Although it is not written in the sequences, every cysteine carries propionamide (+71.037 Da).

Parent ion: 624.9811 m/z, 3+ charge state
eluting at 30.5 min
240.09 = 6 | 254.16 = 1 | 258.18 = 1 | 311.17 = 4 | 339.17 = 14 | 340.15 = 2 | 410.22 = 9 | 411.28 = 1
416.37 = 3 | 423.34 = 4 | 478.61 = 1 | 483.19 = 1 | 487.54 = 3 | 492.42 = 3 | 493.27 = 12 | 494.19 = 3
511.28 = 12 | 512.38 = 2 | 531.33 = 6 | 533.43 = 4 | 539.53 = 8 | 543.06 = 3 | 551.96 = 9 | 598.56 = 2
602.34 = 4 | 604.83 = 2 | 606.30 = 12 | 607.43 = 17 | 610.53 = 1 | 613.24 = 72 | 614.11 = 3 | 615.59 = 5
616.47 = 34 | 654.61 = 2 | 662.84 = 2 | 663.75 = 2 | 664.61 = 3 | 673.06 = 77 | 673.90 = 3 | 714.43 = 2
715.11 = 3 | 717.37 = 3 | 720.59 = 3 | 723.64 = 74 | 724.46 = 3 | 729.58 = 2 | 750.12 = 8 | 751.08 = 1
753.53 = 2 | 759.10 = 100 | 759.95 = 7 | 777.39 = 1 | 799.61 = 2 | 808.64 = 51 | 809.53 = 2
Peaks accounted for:
240.09: b2-H2O
339.17: b3-H2O
410.22: b4-H2O
411.28: b4-H2O isotope
416.37: y3
487.54: y8 2+
511.28: b5-H2O
512.38: b5-H2O isotope
531.33: y4
551.96: y9 2+
602.34: y5
607.43: y10-H2O 2+
616.47: y10 2+
673.06: y11 2+
717.37: y6
723.64: y12 2+
729.58: b13 2+
750.12: y13-H2O 2+
759.10: y13 2+
808.64: y14 2+
Plausible peptides: {"EQVATLEEQKDADLQR": "99%"}
PTMs: none; Molecular formula: C77H129N23O31; Monoisotopic mass: 1871.9225 Da; Backbone bonds with an ion: 11 of 15; Measured neutral mass: 1871.921 Da; Residues the ladder does not order: E1-Q2, Q9-K10, L14-R16

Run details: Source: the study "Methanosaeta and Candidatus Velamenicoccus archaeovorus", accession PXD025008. Sample details: run type: fraction series; organism: Methanosaeta and Candidatus Velamenicoccus archaeovorus (enrichment culture); material: cells; medium: methanogenic medium with limonene as carbon source; fraction: gel slice 10. Proteins were cut into peptides with trypsin. Instrument used: LTQ Orbitrap Velos. Fragmentation used: CID. Fragment masses are of low resolution, good to about 0.5 m/z.